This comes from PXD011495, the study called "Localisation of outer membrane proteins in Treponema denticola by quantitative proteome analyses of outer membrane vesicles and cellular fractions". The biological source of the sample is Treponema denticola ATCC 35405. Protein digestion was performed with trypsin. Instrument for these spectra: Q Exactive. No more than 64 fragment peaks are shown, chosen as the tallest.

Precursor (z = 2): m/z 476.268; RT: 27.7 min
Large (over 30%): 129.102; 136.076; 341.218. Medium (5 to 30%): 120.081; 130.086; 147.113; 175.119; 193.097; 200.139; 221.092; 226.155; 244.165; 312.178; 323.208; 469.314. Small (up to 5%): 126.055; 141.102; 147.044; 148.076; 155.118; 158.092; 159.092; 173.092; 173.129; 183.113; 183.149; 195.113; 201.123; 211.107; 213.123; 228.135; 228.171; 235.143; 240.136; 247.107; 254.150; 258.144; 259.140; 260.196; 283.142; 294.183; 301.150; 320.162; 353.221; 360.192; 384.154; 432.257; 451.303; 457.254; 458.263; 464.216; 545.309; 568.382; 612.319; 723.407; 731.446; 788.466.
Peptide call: YGYVKPPK
Match probability: 99%
Other possibilities: none
Calculated monoisotopic mass: 950.5226 Da
Backbone bonds with an ion: 7 of 7
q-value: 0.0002
Protein's organism: Treponema denticola
Neutral mass: 950.521 Da
Identified fragments: immonium Y 136.076, y(3) 341.218, y(1)-H2O 129.102, y(2) 244.165, y(1) 147.113, b(2) 221.092, y(1)-NH3 130.086, a(2) 193.097, y(3)-H2O 323.208, y(4) 469.314, y(2)-H2O 226.155, y(7) 788.466, b(3) 384.154, internal-VK 228.171, y(5) 568.382, internal-PP 195.113, internal-GYV 320.162, y(4)-H2O 451.303, y(6) 731.446